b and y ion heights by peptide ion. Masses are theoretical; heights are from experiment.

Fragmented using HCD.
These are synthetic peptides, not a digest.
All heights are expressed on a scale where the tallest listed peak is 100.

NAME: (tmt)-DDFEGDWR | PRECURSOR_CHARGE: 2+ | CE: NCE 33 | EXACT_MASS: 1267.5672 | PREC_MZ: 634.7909
      m/z abundance annotation
=============================
  175.119        10        y1
  345.197         5        b1
  361.198       100        y2
  460.224        16        b2
  533.247         5        y4
  607.292         4        b3
  736.335         7        b4
  793.357         3        b5
  809.358         7        y6
  908.383        57        b6
  924.385         3        y7
 1094.463         2        b7
END

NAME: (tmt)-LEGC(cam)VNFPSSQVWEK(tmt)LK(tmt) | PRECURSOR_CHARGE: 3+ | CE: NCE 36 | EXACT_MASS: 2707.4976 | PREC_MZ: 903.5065
      m/z abundance annotation
=============================
  343.254        48        b1
  376.276        87        y1
  423.812        31    y3(2+)
  472.297        40        b2
  488.334        10    y4(2+)
  489.360        33        y2
  529.318        13        b3
  581.373        40    y5(2+)
  630.908        16    y6(2+)
  689.349        51        b4
  694.937         4    y7(2+)
  738.453        13    y8(2+)
  788.417        37        b5
  830.495        67   y10(2+)
  846.618        27        y3
  902.460       100        b6
  961.051        16   y12(2+)
  975.660        30        y4
 1010.585         7   y13(2+)
 1049.529        91        b7
 1090.601         4   y14(2+)
 1110.580        16   b15(2+)
 1119.111        10   y15(2+)
 1161.740        64        y5
 1167.122        10   b16(2+)
 1183.633         9   y16(2+)
 1233.614         7        b9
 1260.808        19        y6
 1320.646         6       b10
 1388.867         4        y7
 1448.704         9       b11
 1475.899         6        y8
 1547.773         7       b12
 1562.931         7        y9
 1659.983        25       y10
END

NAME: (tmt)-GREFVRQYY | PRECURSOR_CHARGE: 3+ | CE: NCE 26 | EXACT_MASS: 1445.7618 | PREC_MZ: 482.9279
      m/z abundance annotation
=============================
  182.081       100        y1
  222.150        44    b2(2+)
  286.671        33    b3(2+)
  345.145        25        y2
  360.206         8    b4(2+)
  409.740        19    b5(2+)
  487.790        86    b6(2+)
  629.304        22        y4
  633.351         8    b8(2+)
  728.373        25        y5
  875.441        36        y6
 1004.484        19        y7
END

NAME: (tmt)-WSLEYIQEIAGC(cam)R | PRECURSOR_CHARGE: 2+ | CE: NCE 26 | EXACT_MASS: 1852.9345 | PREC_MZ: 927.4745
      m/z abundance annotation
=============================
  175.119        24        y1
  392.171        15        y3
  416.250        74        b1
  463.208        24        y4
  503.282        41        b2
  576.292        47        y5
  616.366        38        b3
  705.335        15        y6
  745.408        74        b4
  833.393        26        y7
  908.472        41        b5
  946.477        32        y8
 1021.556        41        b6
 1109.541        53        y9
 1149.614        26        b7
 1238.583        38       y10
 1278.657        59        b8
 1351.667        29       y11
 1391.741        35        b9
 1438.699       100       y12
 1462.778        38       b10
 1519.799        18       b11
END

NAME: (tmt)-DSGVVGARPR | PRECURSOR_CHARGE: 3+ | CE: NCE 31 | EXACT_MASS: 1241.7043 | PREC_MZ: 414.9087
      m/z abundance annotation
=============================
  175.119        32        y1
  272.172        21        y2
  278.669         5    y5(2+)
  328.204         7    y6(2+)
  449.764        51    y9(2+)
  486.277         4    b8(2+)
  489.251        85        b3
  534.804         8    b9(2+)
  556.331        26        y5
  588.319       100        b4
  655.400        16        y6
  687.387         5        b5
END

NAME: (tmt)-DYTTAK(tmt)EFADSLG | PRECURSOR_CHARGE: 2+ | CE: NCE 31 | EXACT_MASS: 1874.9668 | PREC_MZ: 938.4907
      m/z abundance annotation
=============================
  345.197        16        b1
  508.260         4        b2
  569.829         5    b6(2+)
  609.308         4        b3
  634.340        15   y10(2+)
  707.885        13    b8(2+)
  710.356         4        b4
  743.403        14    b9(2+)
  781.393         2        b5
  800.917       100   b10(2+)
  844.433        39   b11(2+)
  900.975        27   b12(2+)
 1267.673         5       y10
 1531.784         5       y12
END

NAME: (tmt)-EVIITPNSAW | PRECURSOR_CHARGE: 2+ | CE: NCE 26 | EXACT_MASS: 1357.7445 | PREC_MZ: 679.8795
      m/z abundance annotation
=============================
  205.097        11        y1
  276.134         6        y2
  458.281         2        b2
  571.365        11        b3
  574.262        13        y5
  675.310         6        y6
  684.449        30        b4
  785.497       100        b5
  996.593         6        b7
 1083.625         8        b8
 1154.662        13        b9
END

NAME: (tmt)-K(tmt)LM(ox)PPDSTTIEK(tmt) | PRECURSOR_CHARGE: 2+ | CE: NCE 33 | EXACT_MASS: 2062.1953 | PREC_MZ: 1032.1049
      m/z abundance annotation
=============================
  376.276        83        y1
  505.318        52        y2
  587.428       100        b1
  608.835        10    y9(2+)
  618.402        18        y3
  700.512        68        b2
  719.450        15        y4
  779.949         4   b10(2+)
  820.498        12        y5
  844.471         6   b11(2+)
  847.548        68        b3
  907.530        81        y6
 1119.609        13        y8
 1156.680        31        b6
 1216.662       100        y9
 1363.698         5       y10
 1476.782         5       y11
END

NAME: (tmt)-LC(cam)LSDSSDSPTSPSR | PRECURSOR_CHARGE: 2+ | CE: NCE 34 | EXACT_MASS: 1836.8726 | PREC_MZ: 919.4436
      m/z abundance annotation
=============================
  175.119        10        y1
  262.151         1        y2
  343.254        36        b1
  359.204        13        y3
  446.236         7        y4
  503.285        24        b2
  547.283         1        y5
  616.369        13        b3
  644.336        11        y6
  703.401         7        b4
  731.368       100        y7
  818.428        35        b5
  846.395         2        y8
  905.460         4        b6
  933.427         2        y9
  992.492         2        b7
 1020.459        23       y10
 1107.519        35        b8
 1135.486         3       y11
 1194.551         8        b9
 1222.518         7       y12
 1335.602         4       y13
 1392.651         2       b11
 1479.683         2       b12
 1495.633         5       y14
END

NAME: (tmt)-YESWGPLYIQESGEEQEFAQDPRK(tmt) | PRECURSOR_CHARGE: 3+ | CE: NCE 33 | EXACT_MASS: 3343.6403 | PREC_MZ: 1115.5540
      m/z abundance annotation
=============================
  315.218       100    y3(2+)
  376.276         3        y1
  393.234         2        b1
  522.276         4        b2
  545.814         3    y7(2+)
  609.308         3        b3
  610.335         1    y8(2+)
  629.430        20        y3
  674.365         3    y9(2+)
  738.886         2   y10(2+)
  795.387         4        b4
  831.918         1   y12(2+)
  852.409         5        b5
  875.434         3   y13(2+)
  939.955         1   y14(2+)
 1003.984         1   y15(2+)
 1060.526         2   y16(2+)
 1062.546         5        b7
 1090.621         1        y7
 1225.609         4        b8
 1247.127         2   y19(2+)
 1275.637         2   y20(2+)
 1338.693         2        b9
 1595.794         2       b11
END

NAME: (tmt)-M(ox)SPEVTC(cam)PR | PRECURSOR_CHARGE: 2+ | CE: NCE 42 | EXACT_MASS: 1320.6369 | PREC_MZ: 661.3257
      m/z abundance annotation
=============================
  175.119        22        y1
  272.172        49        y2
  377.206        15        b1
  429.711         2    y7(2+)
  432.202        21        y3
  464.238        10        b2
  533.250        16        y4
  632.318        49        y5
  690.333        16        b4
  761.361         9        y6
  789.401         8        b5
  858.414       100        y7
  890.449         2        b6
  945.446        48        y8
END